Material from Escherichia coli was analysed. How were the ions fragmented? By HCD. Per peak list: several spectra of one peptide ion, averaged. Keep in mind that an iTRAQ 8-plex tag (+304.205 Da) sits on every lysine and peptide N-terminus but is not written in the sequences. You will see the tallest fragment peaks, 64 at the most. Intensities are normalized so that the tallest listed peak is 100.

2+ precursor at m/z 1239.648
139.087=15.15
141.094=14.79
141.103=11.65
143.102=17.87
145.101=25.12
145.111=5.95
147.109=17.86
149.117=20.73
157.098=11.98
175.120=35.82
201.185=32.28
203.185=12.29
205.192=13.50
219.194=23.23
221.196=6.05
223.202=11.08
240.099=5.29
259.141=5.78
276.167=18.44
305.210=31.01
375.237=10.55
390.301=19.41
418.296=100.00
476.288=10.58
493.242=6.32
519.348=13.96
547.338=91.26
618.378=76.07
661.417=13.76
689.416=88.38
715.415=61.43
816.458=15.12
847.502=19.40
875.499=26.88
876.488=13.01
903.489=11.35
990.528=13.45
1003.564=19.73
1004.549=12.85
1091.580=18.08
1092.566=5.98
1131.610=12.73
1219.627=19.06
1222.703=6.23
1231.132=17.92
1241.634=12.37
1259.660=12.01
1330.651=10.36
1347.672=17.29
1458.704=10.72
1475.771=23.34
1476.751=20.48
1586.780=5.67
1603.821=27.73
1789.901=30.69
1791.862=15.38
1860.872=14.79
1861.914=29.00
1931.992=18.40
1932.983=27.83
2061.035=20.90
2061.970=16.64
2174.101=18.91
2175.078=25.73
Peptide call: LEAAWQQQQTSSTPAATVTR
Chance of being right: 0.99
Other possibilities: none close
Modified residues: only the fixed ones
Elemental formula: C99[13C]7H172N31[15N]O36
Calculated monoisotopic mass: 2477.2817 Da
Intensity explained: 72%
Source protein: Transcriptional regulatory protein YpdB (ypdB, P0AE39)
Position in protein: 115-134
Fragment matches:
* 175.12 = y1
* 259.14 = y2-NH3
* 276.17 = y2
* 305.21 = cleaved tag
* 375.24 = y3
* 390.30 = a1
* 418.30 = b1
* 476.29 = y4
* 519.35 = a2
* 547.34 = b2
* 618.38 = b3
* 661.42 = a4
* 689.42 = b4
* 715.42 = y7
* 816.46 = y8
* 847.50 = a5
* 875.50 = b5
* 876.49 = b5 isotope
* 903.49 = y9
* 990.53 = y10
* 1003.56 = b6
* 1091.58 = y11
* 1092.57 = y11 isotope
* 1131.61 = b7
* 1219.63 = y12
* 1231.13 = p-NH3++
* 1241.63 = b8-H2O
* 1259.66 = b8
* 1330.65 = y13-NH3
* 1347.67 = y13
* 1458.70 = y14-NH3
* 1475.77 = y14
* 1476.75 = y14 isotope
* 1586.78 = y15-NH3
* 1603.82 = y15
* 1789.90 = y16
* 1931.99 = b15
* 1932.98 = b15 isotope
* 2061.04 = y19